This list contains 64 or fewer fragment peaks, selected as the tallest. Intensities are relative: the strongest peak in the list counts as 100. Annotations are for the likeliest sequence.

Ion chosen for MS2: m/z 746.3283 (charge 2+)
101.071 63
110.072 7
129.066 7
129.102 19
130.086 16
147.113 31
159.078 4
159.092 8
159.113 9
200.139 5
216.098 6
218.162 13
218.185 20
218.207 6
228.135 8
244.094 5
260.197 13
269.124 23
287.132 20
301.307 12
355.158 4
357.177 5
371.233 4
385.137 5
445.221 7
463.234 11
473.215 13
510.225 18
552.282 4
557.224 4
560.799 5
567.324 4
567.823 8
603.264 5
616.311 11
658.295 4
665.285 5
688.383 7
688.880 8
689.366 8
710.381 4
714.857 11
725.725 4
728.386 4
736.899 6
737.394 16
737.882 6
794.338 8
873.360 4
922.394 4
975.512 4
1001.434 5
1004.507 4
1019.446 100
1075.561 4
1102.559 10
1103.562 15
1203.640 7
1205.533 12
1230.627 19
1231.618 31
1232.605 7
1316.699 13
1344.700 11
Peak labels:
* 1019.45 = y9
* 101.07 = imm. Q
* 147.11 = y1
* 269.12 = b3-H2O
* 287.13 = b3
* 129.10 = y1-H2O
* 510.23 = y9^2
* 130.09 = y1-NH3
* 473.22 = b4
* 1205.53 = y10
* 463.23 = y4
* 159.09 = imm. W
* 794.34 = y7
* 445.22 = y4-H2O
* 603.26 = y10^2
* 665.29 = y6
* 1001.43 = y9-H2O
* 922.39 = y8
* 159.08 = b2
* 557.22 = internal PQESD
* 658.30 = y11-H2O^2
Proposed sequence: ASQWPQESDMGQK (high)
Molecular formula: C62H94N18O23S
Calculated monoisotopic mass: 1490.6460 Da
Mass error: -2.6 ppm
Matched intensity: 51%
Bond coverage: 8 of 12
Source protein: SUN domain-containing protein 1 (Sun1, Q9D666)
Neutral mass: 1490.642 Da
Residues whose order the peaks leave open: A1-S2, S8-D9, M10-Q12

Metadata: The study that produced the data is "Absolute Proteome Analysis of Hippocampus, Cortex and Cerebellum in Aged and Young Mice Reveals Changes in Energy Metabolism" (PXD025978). Source organism: Mus musculus. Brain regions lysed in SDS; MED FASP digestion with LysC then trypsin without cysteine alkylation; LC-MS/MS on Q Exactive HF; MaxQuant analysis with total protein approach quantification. Sample details: strain: C57BL/10J; extract: SDS lysate, MED FASP LysC and trypsin digest. Digest: trypsin. Mass spectrometer Q Exactive HF, fragmentation HCD.